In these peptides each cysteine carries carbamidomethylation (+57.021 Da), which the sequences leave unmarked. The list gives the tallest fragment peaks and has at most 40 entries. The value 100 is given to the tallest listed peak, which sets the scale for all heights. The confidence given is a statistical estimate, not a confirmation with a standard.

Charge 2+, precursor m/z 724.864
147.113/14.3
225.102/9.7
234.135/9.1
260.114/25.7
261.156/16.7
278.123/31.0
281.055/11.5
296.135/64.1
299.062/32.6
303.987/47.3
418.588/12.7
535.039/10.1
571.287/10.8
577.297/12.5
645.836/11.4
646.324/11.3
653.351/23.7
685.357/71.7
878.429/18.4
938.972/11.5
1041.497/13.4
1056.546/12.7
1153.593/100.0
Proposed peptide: ASHPGVETVYFNK
Estimated confidence: 99%
Other possibilities: none
Modified residues: none
Formula: C66H97N17O20
Backbone bonds with an ion: 7 of 12
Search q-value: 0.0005
Source protein: Sidoreflexin (sfxn1, Q6DC00)
Position in protein: 308-320
Stretches of unproven order: A1-S2, G5-V9
Assignments: y1+ at 147.113 | y2+ at 261.156 | b3-H2O+ at 278.123 | b3+ at 296.135 | y4+ at 571.287 | y10++ at 577.297 | y11++ at 645.836 | b9+ at 878.429 | b10+ at 1041.497 | y9+ at 1056.546 | y10+ at 1153.593

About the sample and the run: The sample derives from Danio rerio. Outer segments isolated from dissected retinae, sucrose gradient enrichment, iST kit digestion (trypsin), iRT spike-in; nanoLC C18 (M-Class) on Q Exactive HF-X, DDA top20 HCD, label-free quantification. Recorded for this sample: material: photoreceptor outer segments (retina); genotype: bbs1 knockout; time: adult, 5 months; extract: sucrose gradient enriched outer segments. The peptides result from digestion with trypsin. Fragmentation | HCD.